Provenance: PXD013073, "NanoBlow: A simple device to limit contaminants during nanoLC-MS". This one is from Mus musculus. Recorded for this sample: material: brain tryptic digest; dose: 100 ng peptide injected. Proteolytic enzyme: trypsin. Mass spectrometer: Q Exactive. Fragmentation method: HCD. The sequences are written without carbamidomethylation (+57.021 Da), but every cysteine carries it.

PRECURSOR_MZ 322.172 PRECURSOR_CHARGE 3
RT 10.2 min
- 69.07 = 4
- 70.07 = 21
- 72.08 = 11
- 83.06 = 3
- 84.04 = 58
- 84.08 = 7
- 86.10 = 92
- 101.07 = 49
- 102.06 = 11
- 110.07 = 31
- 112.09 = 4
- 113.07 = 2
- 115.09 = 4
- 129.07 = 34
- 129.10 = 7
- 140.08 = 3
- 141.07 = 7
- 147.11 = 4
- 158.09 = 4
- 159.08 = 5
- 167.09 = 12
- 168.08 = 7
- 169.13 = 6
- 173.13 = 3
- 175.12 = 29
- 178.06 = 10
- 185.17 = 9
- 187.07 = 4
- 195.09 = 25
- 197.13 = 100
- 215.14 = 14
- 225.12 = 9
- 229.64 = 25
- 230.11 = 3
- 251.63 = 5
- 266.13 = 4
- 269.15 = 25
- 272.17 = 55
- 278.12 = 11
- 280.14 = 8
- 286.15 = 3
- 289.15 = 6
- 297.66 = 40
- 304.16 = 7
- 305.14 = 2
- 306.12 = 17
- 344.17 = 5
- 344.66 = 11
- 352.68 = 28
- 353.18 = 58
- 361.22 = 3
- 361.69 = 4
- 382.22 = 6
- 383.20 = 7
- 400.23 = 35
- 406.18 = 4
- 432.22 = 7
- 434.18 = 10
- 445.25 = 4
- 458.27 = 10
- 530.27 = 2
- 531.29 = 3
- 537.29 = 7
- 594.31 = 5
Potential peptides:
1. EIQGHQPR	99%
Molecular formula: C40H65N15O13
Calculated mass: 963.4886 Da
Backbone bonds with an ion: 6 of 7
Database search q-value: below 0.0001
Protein's organism: Mus musculus
Precursor neutral mass: 963.494 Da
Fragment annotation:
| m/z | ion |
|---|---|
| 175.12 | y1 |
| 272.17 | y2 |
| 400.23 | y3 |
| 537.29 | y4 |
| 269.15 | y4^2 |
| 594.31 | y5 |
| 297.66 | y5^2 |
| 361.69 | y6^2 |
| 158.09 | y1-17 |
| 382.22 | y3-18 |
| 383.20 | y3-17 |
| 289.15 | y5-17^2 |
| 225.12 | b2-18 |
| 102.06 | a1 |
| 215.14 | a2 |
| 167.09 | int(GH-28) |
| 195.09 | int(GH) |
| 266.13 | int(HQ) |
| 70.07 | Imm-P |
| 84.04 | Imm-E-18 |
| 86.10 | Imm-L/I |
| 101.07 | Imm-Q |
| 110.07 | Imm-H |
| 112.09 | Imm-R-17 |